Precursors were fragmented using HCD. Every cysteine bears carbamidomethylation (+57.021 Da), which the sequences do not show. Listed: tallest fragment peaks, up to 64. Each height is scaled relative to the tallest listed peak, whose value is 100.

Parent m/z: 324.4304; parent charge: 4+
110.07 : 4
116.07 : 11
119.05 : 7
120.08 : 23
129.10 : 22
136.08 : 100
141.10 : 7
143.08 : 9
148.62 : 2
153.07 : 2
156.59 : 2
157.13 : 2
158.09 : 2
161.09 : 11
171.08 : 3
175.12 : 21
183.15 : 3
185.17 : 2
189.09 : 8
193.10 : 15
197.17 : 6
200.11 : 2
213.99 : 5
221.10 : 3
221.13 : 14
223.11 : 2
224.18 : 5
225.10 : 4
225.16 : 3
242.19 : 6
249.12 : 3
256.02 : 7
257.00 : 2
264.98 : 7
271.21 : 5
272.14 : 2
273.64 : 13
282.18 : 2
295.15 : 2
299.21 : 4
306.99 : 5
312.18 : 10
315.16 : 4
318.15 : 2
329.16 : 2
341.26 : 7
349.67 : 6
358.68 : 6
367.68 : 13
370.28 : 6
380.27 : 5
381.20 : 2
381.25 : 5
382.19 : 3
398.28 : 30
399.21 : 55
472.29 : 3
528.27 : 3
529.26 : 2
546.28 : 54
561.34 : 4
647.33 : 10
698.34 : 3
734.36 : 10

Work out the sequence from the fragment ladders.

The precursor ion (m/z 324.4304, charge 4+) has a neutral mass of 1293.692 Da.

In the y series, reading runs from the C-terminus and begins at water plus a proton (19.018):
y1 175.12: +156.10 = R
y2 312.18: +137.06 = H
y3 399.21: +87.03 = S
y4 546.28: +147.07 = F
y5 647.33: +101.05 = T
y6 734.36: +87.03 = S
Difference between MH+ and the last y ion: 560.34 = an unread stretch

Reading from the N-terminal end, the b series starts at a proton (1.007):
b2 242.19: +241.18 = a gap that may be K + L/I (this step gives no order)
b3 341.26: +99.07 = V
b4 398.28: +57.02 = G
b5 561.34: +163.06 = Y

The steps fix (241.18 Da)VGYSTFSHR, where a mass stands for residues that they leave open.

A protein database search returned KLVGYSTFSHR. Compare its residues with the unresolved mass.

- KL: calculated 241.179, observed 241.18
Its calculated mass is 1293.683 Da, and the precursor gives 1293.692.

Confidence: 0.99
Peaks accounted for: immonium H = 110.07 | immonium F = 120.08 | immonium Y = 136.08 | y2++ = 156.59 | y1-NH3 = 158.09 | ST-CO internal = 161.09 | ST-H2O internal = 171.08 | y1 = 175.12 | ST internal = 189.09 | y3++ = 200.11 | TF-CO internal = 221.13 | b2-H2O = 224.18 | SH internal = 225.10 | b2-NH3 = 225.16 | b2 = 242.19 | TF internal = 249.12 | y4++ = 273.64 | y2-NH3 = 295.15 | y2 = 312.18 | y5-H2O++ = 315.16 | b3 = 341.26 | y6-H2O++ = 358.68 | y6++ = 367.68 | a4 = 370.28 | b4-H2O = 380.27 | y3-H2O = 381.20 | b4-NH3 = 381.25 | y3-NH3 = 382.19 | b4 = 398.28 | y3 = 399.21 | y4-H2O = 528.27 | y4 = 546.28 | b5 = 561.34 | y5 = 647.33 | y6 = 734.36